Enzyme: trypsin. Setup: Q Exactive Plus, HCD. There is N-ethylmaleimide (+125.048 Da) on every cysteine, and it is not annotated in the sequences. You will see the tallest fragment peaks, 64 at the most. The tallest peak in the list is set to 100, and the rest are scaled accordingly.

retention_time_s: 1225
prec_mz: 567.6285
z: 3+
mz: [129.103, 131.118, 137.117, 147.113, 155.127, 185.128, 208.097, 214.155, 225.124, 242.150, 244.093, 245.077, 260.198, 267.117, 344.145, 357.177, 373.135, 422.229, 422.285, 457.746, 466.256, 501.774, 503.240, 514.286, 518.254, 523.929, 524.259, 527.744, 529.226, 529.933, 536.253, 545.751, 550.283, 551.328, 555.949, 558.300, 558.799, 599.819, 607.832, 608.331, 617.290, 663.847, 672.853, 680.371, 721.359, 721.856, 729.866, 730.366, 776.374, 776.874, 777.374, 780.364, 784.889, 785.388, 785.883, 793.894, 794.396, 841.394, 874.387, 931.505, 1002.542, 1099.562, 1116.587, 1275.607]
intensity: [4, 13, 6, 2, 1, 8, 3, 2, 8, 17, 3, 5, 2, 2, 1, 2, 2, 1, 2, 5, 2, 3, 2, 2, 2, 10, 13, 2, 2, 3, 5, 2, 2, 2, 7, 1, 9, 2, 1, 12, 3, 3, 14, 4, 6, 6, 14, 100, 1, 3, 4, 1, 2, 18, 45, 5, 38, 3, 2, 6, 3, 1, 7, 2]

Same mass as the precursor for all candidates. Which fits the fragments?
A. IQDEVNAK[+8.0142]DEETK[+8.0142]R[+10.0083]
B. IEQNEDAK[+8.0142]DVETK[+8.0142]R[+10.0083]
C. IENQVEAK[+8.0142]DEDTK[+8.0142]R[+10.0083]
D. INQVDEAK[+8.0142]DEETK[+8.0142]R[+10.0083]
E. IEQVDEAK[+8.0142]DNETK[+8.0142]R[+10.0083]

A
Number of matched b and y ions: 16 for A, 5 for B, 7 for C, 9 for D and 7 for E.

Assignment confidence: 99%
Peaks accounted for: {"185.13": "y1", "214.16": "a2", "225.12": "b2-NH3", "242.15": "b2", "244.09": "int QD", "245.08": "int DE", "344.15": "int DEV", "357.18": "b3", "373.14": "int QDE", "422.29": "y3", "457.75": "y7-NH3²⁺", "466.26": "y7²⁺", "501.77": "y8²⁺", "529.93": "y13³⁺", "550.28": "y9-NH3²⁺", "551.33": "y4", "558.80": "y9²⁺", "599.82": "y10-NH3²⁺", "608.33": "y10²⁺", "663.85": "y11-H2O²⁺", "672.85": "y11²⁺", "680.37": "y5", "721.36": "y12-H2O²⁺", "721.86": "y12-NH3²⁺", "730.37": "y12²⁺", "785.39": "y13-H2O²⁺", "785.88": "y13-NH3²⁺", "794.40": "y13²⁺", "931.51": "y7", "1002.54": "y8", "1099.56": "y9-NH3", "1116.59": "y9"}